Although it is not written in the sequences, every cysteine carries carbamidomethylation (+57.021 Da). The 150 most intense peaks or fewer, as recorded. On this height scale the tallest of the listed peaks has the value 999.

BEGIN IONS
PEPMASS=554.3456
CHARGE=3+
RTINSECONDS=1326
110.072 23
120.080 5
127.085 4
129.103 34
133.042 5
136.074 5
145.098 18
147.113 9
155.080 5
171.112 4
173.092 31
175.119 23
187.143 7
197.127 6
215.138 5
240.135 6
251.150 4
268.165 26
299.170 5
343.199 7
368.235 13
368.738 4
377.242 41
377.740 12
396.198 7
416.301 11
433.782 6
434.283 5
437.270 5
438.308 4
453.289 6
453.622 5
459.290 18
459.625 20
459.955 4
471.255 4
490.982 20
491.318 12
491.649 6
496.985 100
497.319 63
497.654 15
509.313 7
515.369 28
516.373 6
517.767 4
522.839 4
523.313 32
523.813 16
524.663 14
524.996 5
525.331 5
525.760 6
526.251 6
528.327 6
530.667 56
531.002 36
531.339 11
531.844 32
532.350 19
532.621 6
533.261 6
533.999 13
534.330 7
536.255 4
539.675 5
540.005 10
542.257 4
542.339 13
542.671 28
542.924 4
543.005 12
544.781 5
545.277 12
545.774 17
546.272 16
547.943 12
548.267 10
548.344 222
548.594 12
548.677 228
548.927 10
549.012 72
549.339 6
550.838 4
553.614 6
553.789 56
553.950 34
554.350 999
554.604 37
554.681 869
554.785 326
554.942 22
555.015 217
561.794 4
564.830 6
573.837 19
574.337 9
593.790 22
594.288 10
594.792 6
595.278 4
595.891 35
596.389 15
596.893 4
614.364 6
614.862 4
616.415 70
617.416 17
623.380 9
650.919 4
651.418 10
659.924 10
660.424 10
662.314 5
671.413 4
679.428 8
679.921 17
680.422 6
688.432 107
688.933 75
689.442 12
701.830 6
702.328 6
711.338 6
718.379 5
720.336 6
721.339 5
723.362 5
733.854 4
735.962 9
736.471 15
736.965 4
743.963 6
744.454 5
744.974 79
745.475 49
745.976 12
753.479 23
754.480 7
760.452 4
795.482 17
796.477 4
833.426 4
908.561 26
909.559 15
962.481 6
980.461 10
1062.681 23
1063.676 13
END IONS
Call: ATLGQKPVIHTVLKR (confidence 99%)
PTMs: none; Calculated mass: 1660.0148 Da; Mass error: +0.1 ppm; Intensity explained: 80%; Backbone bonds with an ion: 13 of 14; Neutral mass: 1660.015 Da
Peaks accounted for: 110.072 -> immonium H, 145.098 -> a2, 155.080 -> b2-H2O, 171.112 -> internal-LG, 173.092 -> b2, 175.119 -> y1, 187.143 -> internal-TL-CO, 197.127 -> internal-PV, 215.138 -> internal-TL, 251.150 -> internal-IH, 268.165 -> b3-H2O, 299.170 -> internal-LGQ, 343.199 -> b4, 368.235 -> y6-H2O++, 368.738 -> y6-H2O++ isotope, 377.242 -> y6++, 377.740 -> y6++ isotope, 416.301 -> y3, 433.782 -> y7++, 434.283 -> y7++ isotope, 438.308 -> internal-KPVI, 459.290 -> y12+++, 459.625 -> y12+++ isotope, 459.955 -> y12+++ 2nd isotope, 471.255 -> b5, 496.985 -> y13+++, 497.319 -> y13+++ isotope, 497.654 -> y13+++ 2nd isotope, 515.369 -> y4, 516.373 -> y4 isotope, 522.839 -> y9-H2O++, 523.313 -> b10++, 523.813 -> b10++ isotope, 530.667 -> y14+++, 531.002 -> y14+++ isotope, 531.339 -> y14+++ 2nd isotope, 531.844 -> y9++, 532.350 -> y9++ isotope, 548.344 -> prec-H2O+++, 548.677 -> prec-H2O+++ isotope, 549.012 -> prec-H2O+++ 2nd isotope, 554.350 -> prec+++, 554.681 -> prec+++ isotope, 555.015 -> prec+++ 2nd isotope, 564.830 -> b11-H2O++, 573.837 -> b11++, 574.337 -> b11++ isotope, 595.891 -> y10++, 596.389 -> y10++ isotope, 596.893 -> y10++ 2nd isotope, 614.364 -> b12-H2O++, 614.862 -> b12-H2O++ isotope, 616.415 -> y5, 617.416 -> y5 isotope, 623.380 -> b12++, 650.919 -> y11-H2O++, 659.924 -> y11++, 660.424 -> y11++ isotope, 679.428 -> y12-H2O++, 679.921 -> b13++, 680.422 -> b13++ isotope, 688.432 -> y12++, 688.933 -> y12++ isotope, 735.962 -> y13-H2O++, 736.471 -> y13-NH3++, 743.963 -> b14++, 744.974 -> y13++, 745.475 -> y13++ isotope, 745.976 -> y13++ 2nd isotope, 753.479 -> y6, 754.480 -> y6 isotope, 795.482 -> b8, 908.561 -> b9, 909.559 -> b9 isotope, 1062.681 -> y9, 1063.676 -> y9 isotope

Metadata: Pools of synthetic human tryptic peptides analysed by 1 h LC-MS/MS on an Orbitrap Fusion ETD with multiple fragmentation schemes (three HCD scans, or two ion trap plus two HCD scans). Sample conditions: run type: standard. The technique used to fragment the peptides was HCD. The sample consists of synthetic peptides.